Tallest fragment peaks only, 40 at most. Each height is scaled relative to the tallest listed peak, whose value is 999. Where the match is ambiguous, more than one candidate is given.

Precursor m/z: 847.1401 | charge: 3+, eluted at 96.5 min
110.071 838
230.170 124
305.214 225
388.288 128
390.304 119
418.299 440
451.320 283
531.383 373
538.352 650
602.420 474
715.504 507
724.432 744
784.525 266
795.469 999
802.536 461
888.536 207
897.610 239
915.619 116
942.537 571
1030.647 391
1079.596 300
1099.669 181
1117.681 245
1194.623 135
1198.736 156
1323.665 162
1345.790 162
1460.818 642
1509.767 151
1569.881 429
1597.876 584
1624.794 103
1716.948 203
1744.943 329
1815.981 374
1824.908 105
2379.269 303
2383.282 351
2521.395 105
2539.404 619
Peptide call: (tmtpro)-LIALSIDSVEDHFAWSK(tmtpro) - 0.99
Mass error: +0.2 ppm | Intensity explained: 91% | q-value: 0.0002 | Protein's organism: Rattus norvegicus | Neutral mass: 2538.398 Da
Assignments: y1 451.320, y2 538.352, y3 724.432, y4 795.469, y5 942.537, y6 1079.596, y7 1194.623, y8 1323.665, y10 1509.767, y11 1624.794, y13 1824.908, b1 418.299, b2 531.383, b3 602.420, b4 715.504, b5 802.536, b6 915.619, b7 1030.647, b8 1117.681, b10 1345.790, b11 1460.818, b12 1597.876, b13 1744.943, b14 1815.981, b5-H2O 784.525, b6-H2O 897.610, b8-H2O 1099.669, b9-H2O 1198.736, a1 390.304, a12 1569.881, a13 1716.948, parent 2539.404, imm(H) 110.071, whole tag 305.214

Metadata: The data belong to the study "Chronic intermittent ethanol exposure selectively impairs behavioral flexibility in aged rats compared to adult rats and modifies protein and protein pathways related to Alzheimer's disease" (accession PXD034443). Sample species: Rattus norvegicus. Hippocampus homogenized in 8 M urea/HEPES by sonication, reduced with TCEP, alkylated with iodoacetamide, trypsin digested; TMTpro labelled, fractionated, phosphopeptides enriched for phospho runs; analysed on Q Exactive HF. The sample: material: hippocampus; time: young adult (8 weeks old at start); tmt mix: ethanol gavage and water gavage rats; fraction: 11. Protein digestion was performed with trypsin. The measurements were made on Q Exactive HF.